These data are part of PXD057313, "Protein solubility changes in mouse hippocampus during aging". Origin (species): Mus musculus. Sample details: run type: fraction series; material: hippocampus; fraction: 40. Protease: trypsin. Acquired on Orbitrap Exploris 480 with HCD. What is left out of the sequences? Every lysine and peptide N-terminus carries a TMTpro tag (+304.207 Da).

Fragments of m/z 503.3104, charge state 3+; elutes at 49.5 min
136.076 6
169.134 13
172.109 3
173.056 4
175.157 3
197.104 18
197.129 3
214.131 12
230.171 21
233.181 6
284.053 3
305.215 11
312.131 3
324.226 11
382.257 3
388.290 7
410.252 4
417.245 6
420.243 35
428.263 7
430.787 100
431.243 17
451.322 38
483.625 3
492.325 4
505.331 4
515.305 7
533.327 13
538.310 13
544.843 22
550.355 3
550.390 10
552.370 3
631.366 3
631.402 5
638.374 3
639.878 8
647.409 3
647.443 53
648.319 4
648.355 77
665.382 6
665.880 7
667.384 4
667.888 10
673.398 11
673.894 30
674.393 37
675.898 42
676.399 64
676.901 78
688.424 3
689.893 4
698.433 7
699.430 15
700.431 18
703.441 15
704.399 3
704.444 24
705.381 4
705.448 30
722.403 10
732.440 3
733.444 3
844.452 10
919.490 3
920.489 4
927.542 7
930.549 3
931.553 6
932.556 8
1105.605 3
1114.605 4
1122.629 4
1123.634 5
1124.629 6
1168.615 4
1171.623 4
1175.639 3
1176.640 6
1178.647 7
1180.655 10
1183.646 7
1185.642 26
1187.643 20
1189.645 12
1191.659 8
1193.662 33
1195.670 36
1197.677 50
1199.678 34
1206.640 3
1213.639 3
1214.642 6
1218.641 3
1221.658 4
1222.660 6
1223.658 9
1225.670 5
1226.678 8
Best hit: DIDGRPVK (confidence 99%)
Molecular formula: C54[13C]14H116N14[15N]4O19; Calculated mass: 1506.9015 Da; Error: +5.2 ppm; Intensity explained: 30%; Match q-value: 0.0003; Protein: Dehydrogenase/reductase SDR family member 1 (Dhrs1, Q99L04); Residues: 266-273; Residues the ladder does not order: none
Fragment assignments: y1 +K at 451.322; y2 +V at 550.390; y3 +P at 647.443; y3^2 at 324.226; y5^2 +GR at 430.787; y7^2 +ID at 544.843; b1 +D at 420.243; b2 +I at 533.327; b3 +D at 648.355; b4 +G at 705.381; b5^2 +R at 431.243; b5-NH3 at 844.452; a2 at 505.331; GRPV internal at 410.252; intact tag at 305.215